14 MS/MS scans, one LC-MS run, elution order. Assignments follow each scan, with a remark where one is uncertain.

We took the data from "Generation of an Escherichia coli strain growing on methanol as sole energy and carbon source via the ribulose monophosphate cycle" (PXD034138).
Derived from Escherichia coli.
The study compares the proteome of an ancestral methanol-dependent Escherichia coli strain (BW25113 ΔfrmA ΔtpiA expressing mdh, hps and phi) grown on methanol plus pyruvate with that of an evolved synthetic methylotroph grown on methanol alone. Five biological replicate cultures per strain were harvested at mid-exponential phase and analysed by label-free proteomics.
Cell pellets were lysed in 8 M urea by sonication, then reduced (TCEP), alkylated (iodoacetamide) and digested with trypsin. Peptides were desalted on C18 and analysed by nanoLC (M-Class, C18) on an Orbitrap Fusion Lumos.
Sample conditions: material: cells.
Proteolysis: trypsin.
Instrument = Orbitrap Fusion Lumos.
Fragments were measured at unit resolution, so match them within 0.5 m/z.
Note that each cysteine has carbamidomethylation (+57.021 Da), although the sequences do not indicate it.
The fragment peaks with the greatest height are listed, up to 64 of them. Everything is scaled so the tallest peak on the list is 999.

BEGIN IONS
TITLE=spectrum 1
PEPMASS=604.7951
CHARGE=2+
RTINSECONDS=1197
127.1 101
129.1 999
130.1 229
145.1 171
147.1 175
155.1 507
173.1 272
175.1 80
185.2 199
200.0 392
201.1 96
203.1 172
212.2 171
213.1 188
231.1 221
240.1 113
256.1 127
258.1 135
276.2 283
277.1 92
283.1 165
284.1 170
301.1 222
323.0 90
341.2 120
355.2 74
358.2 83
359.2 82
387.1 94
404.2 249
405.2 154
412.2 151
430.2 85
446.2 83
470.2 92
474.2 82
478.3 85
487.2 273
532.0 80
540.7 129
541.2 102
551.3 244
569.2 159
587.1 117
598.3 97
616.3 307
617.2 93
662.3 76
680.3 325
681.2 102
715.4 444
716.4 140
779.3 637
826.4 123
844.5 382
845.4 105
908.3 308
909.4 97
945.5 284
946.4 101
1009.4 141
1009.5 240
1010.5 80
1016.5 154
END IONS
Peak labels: no assignments
Best match: no peptide assigned

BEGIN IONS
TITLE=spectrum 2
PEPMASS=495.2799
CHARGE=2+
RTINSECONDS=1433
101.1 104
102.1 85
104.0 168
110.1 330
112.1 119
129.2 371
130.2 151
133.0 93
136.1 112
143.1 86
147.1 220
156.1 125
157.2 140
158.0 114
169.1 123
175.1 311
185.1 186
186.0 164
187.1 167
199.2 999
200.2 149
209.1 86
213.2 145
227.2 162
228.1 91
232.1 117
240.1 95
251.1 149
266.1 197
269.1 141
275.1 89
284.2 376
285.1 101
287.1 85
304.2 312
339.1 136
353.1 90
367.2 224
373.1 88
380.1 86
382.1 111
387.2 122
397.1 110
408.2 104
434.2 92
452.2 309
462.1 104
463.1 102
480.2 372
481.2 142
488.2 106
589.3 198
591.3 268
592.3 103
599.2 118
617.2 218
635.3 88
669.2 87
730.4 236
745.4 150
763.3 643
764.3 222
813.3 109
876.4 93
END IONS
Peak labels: no assignments
Best match: no confident match

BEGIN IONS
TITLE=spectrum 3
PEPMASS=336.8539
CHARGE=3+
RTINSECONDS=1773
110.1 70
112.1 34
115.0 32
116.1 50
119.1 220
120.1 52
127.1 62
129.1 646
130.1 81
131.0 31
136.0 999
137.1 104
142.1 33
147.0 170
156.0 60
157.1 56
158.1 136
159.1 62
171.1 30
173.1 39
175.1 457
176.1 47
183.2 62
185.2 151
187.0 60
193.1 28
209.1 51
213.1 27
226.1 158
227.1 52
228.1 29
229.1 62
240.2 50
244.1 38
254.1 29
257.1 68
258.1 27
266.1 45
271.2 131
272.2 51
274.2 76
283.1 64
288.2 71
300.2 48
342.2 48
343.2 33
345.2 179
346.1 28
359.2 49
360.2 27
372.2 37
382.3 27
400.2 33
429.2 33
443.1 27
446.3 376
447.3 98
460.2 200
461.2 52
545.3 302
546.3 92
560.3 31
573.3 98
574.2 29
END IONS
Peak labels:
* 175.1 = y1
* 288.2 = y2
* 359.2 = y3
* 446.3 = y4
* 545.3 = y5
* 158.1 = y1-NH3
* 271.2 = y2-NH3
* 136.0 = imm. Y
* 447.3 = y4 iso1
* 546.3 = y5 iso1
Best match: YGDKVSALR (prob. 85%)
Elemental formula: C44H73N13O14
Order not shown by the fragments: Y1-K4

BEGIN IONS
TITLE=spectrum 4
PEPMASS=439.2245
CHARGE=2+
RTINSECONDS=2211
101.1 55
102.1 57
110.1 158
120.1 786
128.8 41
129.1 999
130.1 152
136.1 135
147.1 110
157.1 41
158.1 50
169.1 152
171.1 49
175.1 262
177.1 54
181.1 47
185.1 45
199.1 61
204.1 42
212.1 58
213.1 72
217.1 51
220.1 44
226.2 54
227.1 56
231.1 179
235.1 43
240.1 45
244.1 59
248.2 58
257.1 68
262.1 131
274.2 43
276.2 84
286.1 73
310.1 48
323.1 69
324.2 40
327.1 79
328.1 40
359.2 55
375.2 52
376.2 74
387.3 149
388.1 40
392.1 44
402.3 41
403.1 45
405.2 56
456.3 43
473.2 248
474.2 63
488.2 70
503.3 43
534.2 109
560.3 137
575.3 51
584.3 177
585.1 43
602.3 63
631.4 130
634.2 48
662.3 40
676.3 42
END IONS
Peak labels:
* 147.1 = y1
* 244.1 = b2
* 359.2 = b3
* 456.3 = b4
* 584.3 = b5
* 129.1 = y1-H2O
* 276.2 = y2-H2O
* 226.2 = b2-H2O
* 227.1 = b2-NH3
* 101.1 = a1
* 120.1 = imm. F
* 585.1 = b5 iso1
Best match: KDDPQFK (prob. 85%)
Elemental formula: C39H60N10O13
Taxon: Escherichia coli
Order not shown by the fragments: K1-D2

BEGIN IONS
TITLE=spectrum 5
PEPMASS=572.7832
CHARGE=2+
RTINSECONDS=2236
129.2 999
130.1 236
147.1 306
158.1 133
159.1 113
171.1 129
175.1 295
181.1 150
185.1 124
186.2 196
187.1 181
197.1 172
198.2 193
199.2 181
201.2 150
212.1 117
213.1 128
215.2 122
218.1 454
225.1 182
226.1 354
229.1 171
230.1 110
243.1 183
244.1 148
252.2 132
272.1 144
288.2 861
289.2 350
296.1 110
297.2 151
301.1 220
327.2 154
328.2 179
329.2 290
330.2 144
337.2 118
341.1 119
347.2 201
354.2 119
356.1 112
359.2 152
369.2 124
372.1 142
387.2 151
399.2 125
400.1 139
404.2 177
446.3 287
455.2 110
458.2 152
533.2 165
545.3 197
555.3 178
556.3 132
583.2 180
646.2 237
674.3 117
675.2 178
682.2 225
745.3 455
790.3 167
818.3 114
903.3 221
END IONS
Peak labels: no assignments
Best match: unknown

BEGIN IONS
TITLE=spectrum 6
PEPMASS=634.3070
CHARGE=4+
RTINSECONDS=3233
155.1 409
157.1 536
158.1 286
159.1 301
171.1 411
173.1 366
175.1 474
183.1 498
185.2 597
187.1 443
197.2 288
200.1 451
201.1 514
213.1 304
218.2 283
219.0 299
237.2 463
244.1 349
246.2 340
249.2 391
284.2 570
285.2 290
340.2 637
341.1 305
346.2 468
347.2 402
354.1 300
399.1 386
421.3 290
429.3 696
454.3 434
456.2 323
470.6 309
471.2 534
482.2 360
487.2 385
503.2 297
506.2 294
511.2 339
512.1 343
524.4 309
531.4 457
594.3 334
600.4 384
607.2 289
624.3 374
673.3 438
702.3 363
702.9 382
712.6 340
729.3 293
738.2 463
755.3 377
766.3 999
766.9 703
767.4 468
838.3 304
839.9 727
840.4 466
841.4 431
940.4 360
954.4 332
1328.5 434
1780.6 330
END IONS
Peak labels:
* 218.2 = y2
* 673.3 = y13^2
* 738.2 = y14^2
* 766.3 = y15^2
* 171.1 = b2
* 624.3 = b6
* 755.3 = b7
* 200.1 = y2-H2O
* 607.2 = b6-NH3
* 594.3 = y17^3 or y11^2
* 729.3 = y14-H2O^2 or y14-NH3^2
* 839.9 = y16^2 or b16^2
Best match: LGSHNDMTFGEGTSSRAPLRDSAK (prob. 90%)
Elemental formula: C104H168N34O38S
Taxon: Escherichia coli
Order not shown by the fragments: L1-G2, S3-D6, T8-F9, G12-S22, A23-K24

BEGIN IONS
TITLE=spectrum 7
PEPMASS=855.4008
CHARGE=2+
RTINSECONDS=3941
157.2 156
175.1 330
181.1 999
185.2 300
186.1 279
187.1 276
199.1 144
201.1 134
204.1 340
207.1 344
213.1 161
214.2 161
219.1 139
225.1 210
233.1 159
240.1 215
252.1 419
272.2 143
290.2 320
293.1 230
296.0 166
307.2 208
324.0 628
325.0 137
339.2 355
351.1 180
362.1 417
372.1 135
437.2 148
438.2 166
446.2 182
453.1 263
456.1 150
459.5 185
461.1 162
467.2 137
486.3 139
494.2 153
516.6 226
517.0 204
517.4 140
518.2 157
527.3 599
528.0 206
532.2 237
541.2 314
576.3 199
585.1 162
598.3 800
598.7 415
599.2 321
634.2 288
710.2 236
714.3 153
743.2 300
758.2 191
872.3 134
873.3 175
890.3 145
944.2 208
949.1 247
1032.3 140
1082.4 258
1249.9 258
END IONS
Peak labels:
* 204.1 = y2
* 324.0 = b2
* 453.1 = b3
* 710.2 = b5
* 944.2 = b7
* 541.2 = b8^2
* 598.3 = b9^2
* 296.0 = a2
Best match: YCEKEFSHNVVLAN (prob. 80%)

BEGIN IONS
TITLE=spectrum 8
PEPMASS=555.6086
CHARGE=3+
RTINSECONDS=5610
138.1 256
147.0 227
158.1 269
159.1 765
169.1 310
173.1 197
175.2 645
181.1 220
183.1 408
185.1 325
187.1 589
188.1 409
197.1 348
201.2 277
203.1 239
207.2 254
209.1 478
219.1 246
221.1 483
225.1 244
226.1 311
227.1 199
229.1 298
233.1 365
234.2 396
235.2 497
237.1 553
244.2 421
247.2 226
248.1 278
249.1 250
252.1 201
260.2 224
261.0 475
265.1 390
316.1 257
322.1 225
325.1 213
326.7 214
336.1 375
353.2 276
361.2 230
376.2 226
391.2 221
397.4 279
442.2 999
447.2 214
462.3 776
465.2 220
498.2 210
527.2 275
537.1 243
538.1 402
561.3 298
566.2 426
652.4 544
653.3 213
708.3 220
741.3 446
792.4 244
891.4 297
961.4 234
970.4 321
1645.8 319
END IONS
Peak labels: no assignments
Best match: unidentified

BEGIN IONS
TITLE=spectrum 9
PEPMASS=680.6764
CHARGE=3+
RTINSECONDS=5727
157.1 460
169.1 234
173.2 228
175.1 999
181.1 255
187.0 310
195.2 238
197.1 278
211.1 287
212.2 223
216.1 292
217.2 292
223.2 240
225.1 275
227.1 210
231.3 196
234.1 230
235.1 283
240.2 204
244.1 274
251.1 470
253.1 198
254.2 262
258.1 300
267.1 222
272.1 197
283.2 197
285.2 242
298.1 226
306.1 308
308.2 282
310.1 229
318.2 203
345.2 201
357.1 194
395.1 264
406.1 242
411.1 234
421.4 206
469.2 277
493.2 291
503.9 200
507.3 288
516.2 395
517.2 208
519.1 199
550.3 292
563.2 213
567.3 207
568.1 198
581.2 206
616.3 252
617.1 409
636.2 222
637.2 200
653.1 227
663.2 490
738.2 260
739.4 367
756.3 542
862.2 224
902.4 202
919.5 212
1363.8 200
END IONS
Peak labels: no assignments
Best match: unidentified

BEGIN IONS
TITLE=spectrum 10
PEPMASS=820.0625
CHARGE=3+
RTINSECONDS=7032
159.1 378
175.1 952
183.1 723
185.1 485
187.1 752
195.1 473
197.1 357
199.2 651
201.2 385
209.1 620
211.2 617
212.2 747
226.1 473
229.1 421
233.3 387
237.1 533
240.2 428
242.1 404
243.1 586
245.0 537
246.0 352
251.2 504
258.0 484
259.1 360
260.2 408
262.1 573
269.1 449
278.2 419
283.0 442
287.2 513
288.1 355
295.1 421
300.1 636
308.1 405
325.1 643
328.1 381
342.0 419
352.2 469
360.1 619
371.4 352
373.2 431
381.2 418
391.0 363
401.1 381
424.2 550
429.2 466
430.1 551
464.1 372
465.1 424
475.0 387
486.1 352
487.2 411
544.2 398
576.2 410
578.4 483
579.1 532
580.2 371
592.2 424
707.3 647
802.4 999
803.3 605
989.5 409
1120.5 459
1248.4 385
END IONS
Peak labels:
* 175.1 = y1
* 579.1 = y4
* 989.5 = y8
* 1120.5 = y9
* 1248.4 = y10
* 187.1 = b2
* 300.1 = b3
* 159.1 = a2
Best match: GEIIDEDDLPIKMTAHTPCFR (prob. 60%)

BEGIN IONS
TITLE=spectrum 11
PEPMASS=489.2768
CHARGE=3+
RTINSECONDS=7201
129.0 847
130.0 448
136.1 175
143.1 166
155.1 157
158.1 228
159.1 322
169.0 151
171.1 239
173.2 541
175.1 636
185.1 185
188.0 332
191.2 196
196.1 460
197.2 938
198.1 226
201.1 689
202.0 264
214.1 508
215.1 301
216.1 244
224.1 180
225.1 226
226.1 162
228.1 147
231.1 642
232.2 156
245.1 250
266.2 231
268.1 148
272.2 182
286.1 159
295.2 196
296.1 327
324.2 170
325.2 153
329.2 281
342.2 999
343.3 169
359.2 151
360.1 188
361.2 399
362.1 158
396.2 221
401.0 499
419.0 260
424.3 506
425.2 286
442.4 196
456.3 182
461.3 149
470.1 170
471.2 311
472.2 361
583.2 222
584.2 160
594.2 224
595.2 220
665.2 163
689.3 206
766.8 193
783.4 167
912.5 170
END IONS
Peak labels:
* 342.2 = y2
* 470.1 = y3
* 583.2 = y4
* 783.4 = y6
* 456.3 = y8^2
* 324.2 = y2-H2O
* 224.1 = b2-H2O
* 225.1 = b2-NH3
* 295.2 = b3-H2O
* 424.3 = b4-H2O
* 214.1 = a2
* 442.4 = b9^2 or b4
* 159.1 = imm. W
Best match: QIAEIGASLIKHW (prob. 99%)
Elemental formula: C68H108N18O18
Taxon: Escherichia coli
Order not shown by the fragments: Q1-I5, G6-A7, S8-L9, H12-W13

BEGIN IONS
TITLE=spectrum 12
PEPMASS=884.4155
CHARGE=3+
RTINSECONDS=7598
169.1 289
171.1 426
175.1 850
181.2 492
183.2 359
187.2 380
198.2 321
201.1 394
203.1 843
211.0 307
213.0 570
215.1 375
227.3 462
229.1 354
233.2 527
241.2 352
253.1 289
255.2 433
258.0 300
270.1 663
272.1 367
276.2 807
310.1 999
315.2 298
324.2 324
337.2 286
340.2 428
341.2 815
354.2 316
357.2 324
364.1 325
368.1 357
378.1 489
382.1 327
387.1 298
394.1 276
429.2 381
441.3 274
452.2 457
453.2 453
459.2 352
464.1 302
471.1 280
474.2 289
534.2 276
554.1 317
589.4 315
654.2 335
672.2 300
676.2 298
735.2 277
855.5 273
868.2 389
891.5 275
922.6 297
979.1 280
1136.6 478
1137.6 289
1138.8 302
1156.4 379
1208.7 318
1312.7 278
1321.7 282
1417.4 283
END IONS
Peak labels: no assignments
Best match: none found

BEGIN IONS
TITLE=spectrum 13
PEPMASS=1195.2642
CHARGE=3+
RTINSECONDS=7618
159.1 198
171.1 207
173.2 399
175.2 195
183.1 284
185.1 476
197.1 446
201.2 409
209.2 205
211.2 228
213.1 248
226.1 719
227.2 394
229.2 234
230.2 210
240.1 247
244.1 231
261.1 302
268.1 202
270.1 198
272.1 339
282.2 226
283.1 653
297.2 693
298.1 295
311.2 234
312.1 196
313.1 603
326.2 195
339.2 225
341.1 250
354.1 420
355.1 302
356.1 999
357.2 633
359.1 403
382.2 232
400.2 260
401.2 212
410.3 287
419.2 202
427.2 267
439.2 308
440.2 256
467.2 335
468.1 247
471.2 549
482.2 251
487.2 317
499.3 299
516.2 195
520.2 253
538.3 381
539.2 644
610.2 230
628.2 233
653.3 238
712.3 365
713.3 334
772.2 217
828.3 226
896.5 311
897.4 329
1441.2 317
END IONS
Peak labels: no assignments
Best match: not identified

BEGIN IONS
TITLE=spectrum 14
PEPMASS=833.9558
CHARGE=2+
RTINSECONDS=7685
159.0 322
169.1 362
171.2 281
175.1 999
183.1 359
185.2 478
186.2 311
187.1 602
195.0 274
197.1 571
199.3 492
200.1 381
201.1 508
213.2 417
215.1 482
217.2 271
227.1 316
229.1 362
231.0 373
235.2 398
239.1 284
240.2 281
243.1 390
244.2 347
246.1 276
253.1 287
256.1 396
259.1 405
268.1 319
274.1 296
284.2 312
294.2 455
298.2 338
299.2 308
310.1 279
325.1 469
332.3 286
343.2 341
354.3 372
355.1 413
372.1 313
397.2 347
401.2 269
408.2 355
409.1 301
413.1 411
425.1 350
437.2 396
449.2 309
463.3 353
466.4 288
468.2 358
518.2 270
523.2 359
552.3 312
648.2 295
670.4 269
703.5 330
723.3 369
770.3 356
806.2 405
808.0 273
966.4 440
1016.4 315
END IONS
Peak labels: no assignments
Best match: unknown